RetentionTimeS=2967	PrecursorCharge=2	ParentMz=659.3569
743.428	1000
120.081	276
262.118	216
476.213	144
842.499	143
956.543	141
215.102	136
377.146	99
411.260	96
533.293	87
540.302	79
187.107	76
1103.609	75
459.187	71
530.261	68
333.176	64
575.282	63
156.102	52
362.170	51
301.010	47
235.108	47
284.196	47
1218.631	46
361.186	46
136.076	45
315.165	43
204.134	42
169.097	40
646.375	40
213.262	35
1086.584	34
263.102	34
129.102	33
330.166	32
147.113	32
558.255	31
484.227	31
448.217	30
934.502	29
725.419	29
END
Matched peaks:
- 147.113: y1
- 204.134: y2
- 333.176: y3
- 533.293: y4
- 646.375: y5
- 743.428: y6
- 842.499: y7
- 956.543: y8
- 1103.609: y9
- 1218.631: y10
- 215.102: b2
- 362.170: b3
- 476.213: b4
- 575.282: b5
- 129.102: y1-H2O
- 315.165: y3-H2O
- 725.419: y6-H2O
- 1086.584: y9-NH3
- 459.187: b4-NH3
- 558.255: b5-NH3
- 187.107: a2
- 448.217: a4
- 235.108: int DF-CO
- 262.118: int FN
- 263.102: int DF
- 330.166: int K(+72.02)E
- 361.186: int FNV
- 377.146: int DFN
- 411.260: int PLK(+72.02)
- 540.302: int PLK(+72.02)E
- 120.081: F immonium
Suggested sequence: VDFNVPLK(+72.02)EGK
Est. probability: 0.90
Not ruled out: -
PTMs: lactylation on K8 | Molecular formula: C60H96N14O19 | Protein match: Phosphoglycerate kinase (LOC113211422, A0A6J1T4L8) | Observed mass: 1316.699 Da

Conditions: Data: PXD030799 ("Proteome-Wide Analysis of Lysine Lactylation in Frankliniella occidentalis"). In terms of species, the sample is from Frankliniella sp. BIOUG14947-G11. The sample: material: whole insect; extract: anti-lactyllysine immunoaffinity enrichment. Enzymatic digestion was performed using trypsin. The mass spectrometer used was Q Exactive HF, with HCD as the fragmentation method.